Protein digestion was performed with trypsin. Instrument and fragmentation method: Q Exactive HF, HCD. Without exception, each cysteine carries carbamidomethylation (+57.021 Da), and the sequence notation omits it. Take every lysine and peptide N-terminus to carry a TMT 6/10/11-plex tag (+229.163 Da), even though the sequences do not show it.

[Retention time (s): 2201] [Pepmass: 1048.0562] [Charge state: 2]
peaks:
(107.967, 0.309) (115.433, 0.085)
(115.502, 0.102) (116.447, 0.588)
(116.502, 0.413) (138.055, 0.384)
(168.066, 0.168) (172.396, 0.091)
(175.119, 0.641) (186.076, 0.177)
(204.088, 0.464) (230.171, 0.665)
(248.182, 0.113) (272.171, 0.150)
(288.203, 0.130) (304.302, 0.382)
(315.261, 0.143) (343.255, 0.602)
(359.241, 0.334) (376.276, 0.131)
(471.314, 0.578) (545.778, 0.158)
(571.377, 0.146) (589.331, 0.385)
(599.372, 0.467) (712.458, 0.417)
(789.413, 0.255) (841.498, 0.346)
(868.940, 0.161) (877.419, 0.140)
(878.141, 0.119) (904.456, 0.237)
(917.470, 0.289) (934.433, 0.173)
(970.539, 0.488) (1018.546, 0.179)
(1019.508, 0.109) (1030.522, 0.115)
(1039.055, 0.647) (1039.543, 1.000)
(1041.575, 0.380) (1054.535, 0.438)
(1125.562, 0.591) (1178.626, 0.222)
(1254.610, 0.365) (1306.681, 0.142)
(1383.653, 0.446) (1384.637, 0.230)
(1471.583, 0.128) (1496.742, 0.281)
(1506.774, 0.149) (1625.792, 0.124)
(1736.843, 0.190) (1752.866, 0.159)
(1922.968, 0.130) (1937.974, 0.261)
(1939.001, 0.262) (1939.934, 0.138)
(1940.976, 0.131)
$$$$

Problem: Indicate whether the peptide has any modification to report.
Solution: No, nothing to report.

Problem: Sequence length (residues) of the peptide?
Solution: It has 16 residues.

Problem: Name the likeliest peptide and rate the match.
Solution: LQQLEEAHQAETEALR, 0.99

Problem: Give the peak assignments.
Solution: precursor-NH3++ at 1039.543, intact tag at 230.171, precursor-H2O++ at 1039.055, y1 at 175.119, b1 at 343.255, y10 at 1125.562, b2 at 471.314, b6 at 970.539, b3 at 599.372, y12 at 1383.653, y9 at 1054.535, b4 at 712.458, y5 at 589.331, b7 at 1041.575, y11 at 1254.610, b5 at 841.498, y3 at 359.241, y8 at 917.470, y13 at 1496.742, y7 at 789.413, b14++ at 904.456, b8 at 1178.626, b13++ at 868.940, y15 at 1752.866, b11 at 1506.774, a3 at 571.377, a1 at 315.261, b9 at 1306.681, y2 at 288.203

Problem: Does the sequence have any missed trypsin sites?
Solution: No missed cleavages.